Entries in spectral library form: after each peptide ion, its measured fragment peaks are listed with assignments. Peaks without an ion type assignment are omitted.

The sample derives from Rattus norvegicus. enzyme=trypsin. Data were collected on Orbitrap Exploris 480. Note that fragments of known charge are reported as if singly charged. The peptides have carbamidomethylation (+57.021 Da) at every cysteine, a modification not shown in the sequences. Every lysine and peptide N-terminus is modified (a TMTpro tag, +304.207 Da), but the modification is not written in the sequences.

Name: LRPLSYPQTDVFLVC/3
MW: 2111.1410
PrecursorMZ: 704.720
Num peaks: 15
120.080 23 immonium F
136.075 3 immonium Y
179.048 23 y1
201.123 2 internal-LS
278.116 7 y2
305.213 4 intact tag
442.193 2 internal-PQTD
729.904 4 b10-NH3++
1034.630 8 b6
1259.737 8 b8
1360.790 3 b9
1475.813 100 b10
1546.882 5 a11
1574.882 31 b11
1721.948 6 b12
Conf.: 99%